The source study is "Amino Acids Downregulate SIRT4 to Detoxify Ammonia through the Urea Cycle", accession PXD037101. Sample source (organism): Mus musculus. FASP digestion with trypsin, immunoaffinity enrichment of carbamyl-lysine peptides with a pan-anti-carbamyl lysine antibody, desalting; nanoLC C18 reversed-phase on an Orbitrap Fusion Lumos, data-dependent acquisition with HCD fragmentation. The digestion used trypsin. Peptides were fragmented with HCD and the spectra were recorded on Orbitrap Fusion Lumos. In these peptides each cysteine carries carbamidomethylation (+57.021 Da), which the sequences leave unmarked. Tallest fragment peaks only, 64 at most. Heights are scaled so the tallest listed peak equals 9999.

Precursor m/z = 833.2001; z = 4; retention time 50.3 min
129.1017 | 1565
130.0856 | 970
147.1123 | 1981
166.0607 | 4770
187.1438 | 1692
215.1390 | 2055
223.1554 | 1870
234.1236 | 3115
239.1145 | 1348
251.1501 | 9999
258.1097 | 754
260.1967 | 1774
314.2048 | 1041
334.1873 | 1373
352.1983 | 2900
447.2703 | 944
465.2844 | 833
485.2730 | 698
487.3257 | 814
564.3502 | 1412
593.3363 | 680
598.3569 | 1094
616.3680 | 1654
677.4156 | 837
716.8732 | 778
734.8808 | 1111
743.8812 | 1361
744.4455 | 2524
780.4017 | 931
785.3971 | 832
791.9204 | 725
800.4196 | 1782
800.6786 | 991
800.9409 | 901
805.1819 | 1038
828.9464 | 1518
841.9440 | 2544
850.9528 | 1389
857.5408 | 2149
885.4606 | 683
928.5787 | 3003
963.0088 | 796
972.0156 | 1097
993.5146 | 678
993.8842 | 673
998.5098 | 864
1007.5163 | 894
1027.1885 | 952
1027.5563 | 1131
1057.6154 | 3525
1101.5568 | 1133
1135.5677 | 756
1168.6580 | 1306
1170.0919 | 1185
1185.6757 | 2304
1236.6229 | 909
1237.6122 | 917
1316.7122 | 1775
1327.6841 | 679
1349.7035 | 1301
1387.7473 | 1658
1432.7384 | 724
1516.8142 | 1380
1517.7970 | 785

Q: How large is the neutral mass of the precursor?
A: Computed: 3328.771 Da. Method: (m/z − 1.00728) × 4.

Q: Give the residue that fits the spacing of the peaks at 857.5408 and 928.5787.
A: With a residue mass of 71.0371, alanine (A) matches the gap of 71.0379.

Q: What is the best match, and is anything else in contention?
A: IHTIVISVQHNEDITLEAMQEALKEQVIK
How sure: high
Alternatives: n/a

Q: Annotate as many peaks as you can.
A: b2 (251.1501); y9 (1057.6154); y8 (928.5787); b3 (352.1983); b15-H2O 2+ (841.9440); y10 (1185.6757); y7 (857.5408); internal TI (215.1390); y1 (147.1123); a2 (223.1554); b14 2+ (800.4196); y11 (1316.7122); y2 (260.1967); internal TI-CO (187.1438); y12 (1387.7473); y5 (616.3680); y1-H2O (129.1017); prec-NH3 4+ (828.9464); b5 (564.3502); b15 2+ (850.9528); y13 (1516.8142); b3-H2O (334.1873); b13 2+ (743.8812); internal HT (239.1145); y10-NH3 (1168.6580); y20 2+ (1170.0919); y19 2+ (1101.5568); b13-H2O 2+ (734.8808); b17 2+ (972.0156); y5-H2O (598.3569); internal TIV (314.2048); y1-NH3 (130.0856); b4-H2O (447.2703); y20 3+ (780.4017); b18 2+ (1007.5163); b18-H2O 2+ (998.5098); b4 (465.2844); y4 (487.3257); b17-H2O 2+ (963.0088); internal QE (258.1097); b14-NH3 2+ (791.9204); internal KEQV (485.2730); y10 2+ (593.3363); y26 3+ (993.5146)